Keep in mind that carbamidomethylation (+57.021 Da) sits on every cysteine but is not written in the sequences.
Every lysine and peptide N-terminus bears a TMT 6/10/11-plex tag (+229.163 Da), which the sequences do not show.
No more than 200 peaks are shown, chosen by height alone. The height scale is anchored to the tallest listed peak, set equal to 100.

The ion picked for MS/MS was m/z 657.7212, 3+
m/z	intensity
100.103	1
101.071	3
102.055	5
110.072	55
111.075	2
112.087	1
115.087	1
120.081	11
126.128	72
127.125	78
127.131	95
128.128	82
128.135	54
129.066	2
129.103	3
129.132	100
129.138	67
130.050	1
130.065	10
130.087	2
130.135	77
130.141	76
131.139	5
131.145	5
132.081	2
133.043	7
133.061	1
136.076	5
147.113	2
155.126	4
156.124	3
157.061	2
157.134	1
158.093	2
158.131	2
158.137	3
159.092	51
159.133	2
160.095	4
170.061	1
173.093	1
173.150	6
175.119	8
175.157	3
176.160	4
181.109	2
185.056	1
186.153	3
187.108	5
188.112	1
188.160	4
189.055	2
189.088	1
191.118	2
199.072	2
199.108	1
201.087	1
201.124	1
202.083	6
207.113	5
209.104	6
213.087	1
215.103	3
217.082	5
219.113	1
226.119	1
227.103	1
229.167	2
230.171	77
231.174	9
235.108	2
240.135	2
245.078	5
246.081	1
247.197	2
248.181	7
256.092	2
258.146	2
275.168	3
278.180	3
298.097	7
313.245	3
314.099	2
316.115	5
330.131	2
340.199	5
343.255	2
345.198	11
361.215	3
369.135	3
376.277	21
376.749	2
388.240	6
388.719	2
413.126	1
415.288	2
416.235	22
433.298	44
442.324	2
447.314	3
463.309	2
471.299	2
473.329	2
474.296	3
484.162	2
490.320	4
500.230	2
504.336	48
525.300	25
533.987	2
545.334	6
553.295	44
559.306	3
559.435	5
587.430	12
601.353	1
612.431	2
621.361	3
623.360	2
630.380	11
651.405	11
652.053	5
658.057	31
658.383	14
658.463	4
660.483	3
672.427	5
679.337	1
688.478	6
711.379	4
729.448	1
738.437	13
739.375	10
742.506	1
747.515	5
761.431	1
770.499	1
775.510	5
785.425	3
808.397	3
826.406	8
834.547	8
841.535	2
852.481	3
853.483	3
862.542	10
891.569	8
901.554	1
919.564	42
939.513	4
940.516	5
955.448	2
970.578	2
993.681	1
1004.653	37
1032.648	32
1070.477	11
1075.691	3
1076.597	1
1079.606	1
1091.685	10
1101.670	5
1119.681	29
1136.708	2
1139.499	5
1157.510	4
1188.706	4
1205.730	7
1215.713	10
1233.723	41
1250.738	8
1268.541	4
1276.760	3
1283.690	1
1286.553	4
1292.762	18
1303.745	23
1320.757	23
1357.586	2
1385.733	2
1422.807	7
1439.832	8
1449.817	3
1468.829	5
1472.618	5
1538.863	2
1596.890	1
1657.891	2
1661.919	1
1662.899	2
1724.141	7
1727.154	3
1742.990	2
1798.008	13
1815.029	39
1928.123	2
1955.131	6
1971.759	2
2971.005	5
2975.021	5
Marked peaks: y(1) +K (376.277), y(2) +G (433.298), y(3) +A (504.336), y(4) +F (651.405), y(5) +S (738.437), y(6) +N (852.481), y(7) +S (939.513), y(11) (1283.690), b(1) +K (587.430), b(2) +T (688.478), b(3) +S (775.510), b(4) +S (862.542), b(5) +G (919.564), b(6) +L (1032.648), b(7) +S (1119.681), b(8) +N (1233.723), b(9) +S (1320.757), b(11) +FA (1538.863), y(2)-18 (415.288), b(5)-18 (901.554), b(7)-18 (1101.670), b(8)-18 (1215.713), b(10)-18 (1449.817), a(1) (559.435), a(2) (660.483), a(3) (747.515), a(4) (834.547), a(5) (891.569), a(6) (1004.653), a(7) (1091.685), a(8) (1205.730), a(9) (1292.762), parent-17^3 (652.053), internal SGL-18 (240.135), internal SGL (258.146), Imm-F (120.081), intact tag (230.171), reporter (126.128), reporter (127.125), reporter (127.131), reporter (128.128), reporter (128.135), reporter (129.132), reporter (129.138), reporter (130.135), reporter (130.141), reporter (131.139), reporter (131.145), intact tag 13C (231.174), y(6) 13C (853.483)
Candidate: KTSSGLSNSFAGK (confident)
Modified residues: only the fixed ones | Elemental formula: C78[13C]12H150N19[15N]3O26 | Protein's organism: Homo sapiens | Order not shown by the fragments: none

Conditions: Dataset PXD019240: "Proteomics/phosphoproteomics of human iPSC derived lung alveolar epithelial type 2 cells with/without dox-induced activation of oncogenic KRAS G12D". Sample: Homo sapiens. The sample: strain: iPSC line with NKX2-1 GFP and SFTPC tdTomato reporters; material: iPSC-derived alveolar epithelial type 2 cells; genotype: doxycycline-inducible KRAS G12D in AAVS1; extract: whole proteome; tmt mix: doxycycline vs vehicle. Protease: trypsin. Instrument: Q Exactive HF-X. Fragment peaks have been charge-reduced to 1+ wherever their charge could be determined.